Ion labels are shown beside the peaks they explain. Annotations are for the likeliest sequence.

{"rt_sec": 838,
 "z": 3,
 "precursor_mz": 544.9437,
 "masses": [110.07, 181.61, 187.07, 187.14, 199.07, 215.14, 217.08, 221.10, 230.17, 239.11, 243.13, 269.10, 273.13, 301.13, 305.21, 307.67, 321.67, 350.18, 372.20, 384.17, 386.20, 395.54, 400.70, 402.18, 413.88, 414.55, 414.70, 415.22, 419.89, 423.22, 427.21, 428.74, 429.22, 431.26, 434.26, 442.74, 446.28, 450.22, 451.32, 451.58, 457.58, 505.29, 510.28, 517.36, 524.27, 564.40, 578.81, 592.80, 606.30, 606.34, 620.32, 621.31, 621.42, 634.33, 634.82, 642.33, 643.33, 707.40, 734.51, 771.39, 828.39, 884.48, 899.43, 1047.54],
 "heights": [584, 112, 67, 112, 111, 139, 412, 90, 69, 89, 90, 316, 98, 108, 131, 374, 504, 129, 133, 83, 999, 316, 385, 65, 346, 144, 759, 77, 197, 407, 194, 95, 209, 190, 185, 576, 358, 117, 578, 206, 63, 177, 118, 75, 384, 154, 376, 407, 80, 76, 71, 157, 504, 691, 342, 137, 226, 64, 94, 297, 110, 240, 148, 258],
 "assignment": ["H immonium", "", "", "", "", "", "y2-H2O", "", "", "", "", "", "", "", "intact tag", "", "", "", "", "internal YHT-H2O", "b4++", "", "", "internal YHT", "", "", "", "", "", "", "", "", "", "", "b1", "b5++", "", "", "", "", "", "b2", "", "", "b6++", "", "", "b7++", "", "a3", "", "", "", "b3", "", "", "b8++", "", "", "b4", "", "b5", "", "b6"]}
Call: [TMTpro]-EAEHLYHTLES (prob. 99%)
Modified residues: a TMTpro tag on the N-terminus
Monoisotopic mass: 1631.8116 Da
Error: -1.4 ppm
Intensity explained: 38%
Source protein: CLIP-associating protein 1 (CLASP1, Q7Z460)
Species: Homo sapiens
Stretches of unproven order: L9-S11

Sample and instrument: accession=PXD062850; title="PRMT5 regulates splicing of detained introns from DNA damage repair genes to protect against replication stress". The sample analysed here came from Homo sapiens. The peptides result from digestion with trypsin. These are HCD spectra acquired on Orbitrap Eclipse.